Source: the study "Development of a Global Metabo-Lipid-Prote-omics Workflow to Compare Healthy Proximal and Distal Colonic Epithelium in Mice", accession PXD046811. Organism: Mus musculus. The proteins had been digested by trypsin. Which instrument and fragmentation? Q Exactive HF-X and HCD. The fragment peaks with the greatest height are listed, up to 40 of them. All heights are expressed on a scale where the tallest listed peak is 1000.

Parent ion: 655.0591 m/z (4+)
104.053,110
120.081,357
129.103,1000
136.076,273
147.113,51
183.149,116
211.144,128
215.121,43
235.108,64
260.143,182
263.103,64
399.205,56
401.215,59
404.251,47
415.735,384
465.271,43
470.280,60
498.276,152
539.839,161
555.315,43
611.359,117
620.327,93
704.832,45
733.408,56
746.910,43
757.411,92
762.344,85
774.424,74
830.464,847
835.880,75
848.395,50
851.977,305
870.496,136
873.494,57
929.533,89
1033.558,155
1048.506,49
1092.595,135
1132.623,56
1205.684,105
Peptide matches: {"FDGWDKVVFN(deam)TMQSGQWGKEEK": "probable"}
Modifications: deamidation on N10
Molecular formula: C118H169N29O37S
Monoisotopic mass: 2616.1955 Da
Precursor mass error: +4.5 ppm
Share of listed intensity explained: 32%
Bond coverage: 7 of 21
Source protein: Galectin-4 (Lgals4, Q8K419)
Protein's organism: Mus musculus
Measured neutral mass: 2616.207 Da
Residues the ladder does not order: F1-D2, G3-V7, T11-Q13, S14-E21
Peak annotations:
104.053 imm(M)
120.081 imm(F)
129.103 y1-H2O
147.113 y1
235.108 a2
263.103 b2
704.832 y12++
762.344 y13++
835.880 y14++
848.395 b7
1048.506 y9